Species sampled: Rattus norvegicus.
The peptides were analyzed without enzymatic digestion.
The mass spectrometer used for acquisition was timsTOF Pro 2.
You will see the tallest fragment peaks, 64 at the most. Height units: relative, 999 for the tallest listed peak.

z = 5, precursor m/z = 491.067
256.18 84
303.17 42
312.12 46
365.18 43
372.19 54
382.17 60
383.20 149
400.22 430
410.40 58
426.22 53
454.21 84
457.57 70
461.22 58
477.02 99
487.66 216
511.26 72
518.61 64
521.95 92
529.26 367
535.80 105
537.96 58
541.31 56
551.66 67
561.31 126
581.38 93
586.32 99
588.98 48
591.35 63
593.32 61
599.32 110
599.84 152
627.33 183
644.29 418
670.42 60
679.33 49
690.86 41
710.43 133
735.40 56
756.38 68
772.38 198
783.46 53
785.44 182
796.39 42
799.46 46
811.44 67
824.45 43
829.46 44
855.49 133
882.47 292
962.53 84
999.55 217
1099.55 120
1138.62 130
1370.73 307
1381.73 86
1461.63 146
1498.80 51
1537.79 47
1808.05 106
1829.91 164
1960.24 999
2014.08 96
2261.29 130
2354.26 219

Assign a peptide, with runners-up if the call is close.
PKRKAEGDAKGDKAKVKDEPQR - 0.99

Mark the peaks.
303.17  y2
400.22  y3
529.26  y4
644.29  y5
772.38  y6
999.55  y8
535.80  y9^2
599.84  y10^2
1370.73  y12
457.57  y12^3
1498.80  y13
785.44  y14^2
2354.26  y21
581.38  b5
710.43  b6
882.47  b8
541.31  b10^2
1138.62  b11
627.33  b12^2
1381.73  b13
1808.05  b17
383.20  y3-17
511.26  y4-18
561.31  b11-17^2
487.66  precursor-17^5

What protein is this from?
Non-histone chromosomal protein HMG-17 (ENSRNOG00000068549, A0A8I6AC51), residues 2 to 23.

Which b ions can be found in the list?
b5, b6, b8, b10, b11, b12, b13 and b17.